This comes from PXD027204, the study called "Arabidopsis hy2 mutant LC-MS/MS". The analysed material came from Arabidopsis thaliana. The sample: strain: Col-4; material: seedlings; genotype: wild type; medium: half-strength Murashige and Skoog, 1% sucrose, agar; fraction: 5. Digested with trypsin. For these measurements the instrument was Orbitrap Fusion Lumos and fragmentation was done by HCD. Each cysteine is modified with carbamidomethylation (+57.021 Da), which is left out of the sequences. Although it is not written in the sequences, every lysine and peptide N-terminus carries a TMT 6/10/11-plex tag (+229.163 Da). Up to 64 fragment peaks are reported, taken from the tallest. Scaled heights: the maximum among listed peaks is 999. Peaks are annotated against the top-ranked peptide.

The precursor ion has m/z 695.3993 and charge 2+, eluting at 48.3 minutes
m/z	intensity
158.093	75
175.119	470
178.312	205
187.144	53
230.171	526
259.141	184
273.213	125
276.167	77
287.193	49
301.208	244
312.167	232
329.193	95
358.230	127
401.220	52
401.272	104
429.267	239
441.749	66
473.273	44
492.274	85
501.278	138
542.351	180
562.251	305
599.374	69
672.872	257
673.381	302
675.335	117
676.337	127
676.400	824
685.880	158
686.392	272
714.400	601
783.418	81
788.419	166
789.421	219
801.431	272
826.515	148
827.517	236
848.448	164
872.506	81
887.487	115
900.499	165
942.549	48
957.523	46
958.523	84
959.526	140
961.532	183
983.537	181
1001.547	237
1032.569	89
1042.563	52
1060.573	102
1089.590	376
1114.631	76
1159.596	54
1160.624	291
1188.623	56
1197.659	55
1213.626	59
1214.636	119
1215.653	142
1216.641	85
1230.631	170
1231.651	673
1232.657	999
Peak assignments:
- 175.12: y1 +R
- 276.17: y2 +T
- 676.40: y6
- 848.45: y8 +GD
- 961.53: y9 +L
- 1032.57: y10 +A
- 1089.59: y11 +G
- 301.21: b1 +A
- 358.23: b2 +G
- 429.27: b3 +A
- 542.35: b4 +L
- 599.37: b5 +G
- 714.40: b6 +D
- 801.43: b7 +S
- 900.50: b8 +V
- 1001.55: b9 +T
- 1114.63: b10 +I
- 158.09: y1-NH3
- 259.14: y2-NH3
- 473.27: y4-NH3
- 783.42: b7-H2O
- 983.54: b9-H2O
- 1197.66: b11-H2O
- 273.21: a1
- 401.27: a3
- 872.51: a8
- 686.39: precursor-H2O 2+
- 230.17: intact tag
Best hit: AGALGDSVTITR, 99%
Theoretical neutral mass: 1388.7826 Da
Share of listed intensity explained: 50%
Observed mass: 1388.784 Da